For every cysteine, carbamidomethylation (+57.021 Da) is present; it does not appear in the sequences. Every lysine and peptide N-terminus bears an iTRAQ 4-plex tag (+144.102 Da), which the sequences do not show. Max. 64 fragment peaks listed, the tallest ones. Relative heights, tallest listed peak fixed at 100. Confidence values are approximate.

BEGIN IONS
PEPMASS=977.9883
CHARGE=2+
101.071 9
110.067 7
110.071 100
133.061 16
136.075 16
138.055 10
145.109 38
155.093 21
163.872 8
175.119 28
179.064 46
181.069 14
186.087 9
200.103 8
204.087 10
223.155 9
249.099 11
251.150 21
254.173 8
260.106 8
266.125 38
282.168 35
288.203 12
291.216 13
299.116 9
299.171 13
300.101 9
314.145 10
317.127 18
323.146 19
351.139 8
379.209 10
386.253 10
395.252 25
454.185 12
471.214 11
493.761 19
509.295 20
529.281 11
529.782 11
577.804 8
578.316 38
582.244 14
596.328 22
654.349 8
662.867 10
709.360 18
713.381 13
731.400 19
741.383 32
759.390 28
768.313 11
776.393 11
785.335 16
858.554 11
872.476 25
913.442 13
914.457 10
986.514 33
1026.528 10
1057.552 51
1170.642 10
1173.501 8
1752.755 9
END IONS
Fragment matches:
101.071	immonium Q
110.071	immonium H
133.061	y(1)
136.075	immonium Y
145.109	tag ion
186.087	y(2)-H2O
200.103	int. QA
223.155	int. LH-CO
251.150	int. LH
254.173	a(1)
260.106	int. MQ
266.125	int. HQ
282.168	b(1)
299.171	int. INA
314.145	y(3)-H2O
317.127	int. QGM
323.146	int. HQG
379.209	int. LHQ
395.252	b(2)
454.185	int. HQGM
509.295	b(3)
529.281	b(8)++
529.782	b(8)++ isotope
578.316	b(4)-H2O
596.328	b(4)
654.349	b(10)++
731.400	a(5)
741.383	b(5)-H2O
759.390	b(5)
768.313	y(7)-NH3
785.335	y(7)
872.476	b(6)
986.514	b(7)
1057.552	b(8)
1170.642	b(9)
Candidates:
  HLNSYINALHQGMQAN | very high
Theoretical neutral mass: 1953.9601 Da; Backbone bonds with an ion: 11 of 15; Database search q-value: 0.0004; Taxon: Mus musculus; Specificity: one end was not made by the enzyme; Residues whose order the peaks leave open: Q11-A15

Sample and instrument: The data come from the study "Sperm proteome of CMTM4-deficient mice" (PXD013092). This sample is of Mus musculus origin. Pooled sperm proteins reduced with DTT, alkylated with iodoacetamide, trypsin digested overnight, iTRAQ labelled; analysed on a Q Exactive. The sample: material: sperm; itraq mix: Cmtm4 knockout and wild type. Protein digestion was performed with trypsin. Acquisition was done on Q Exactive.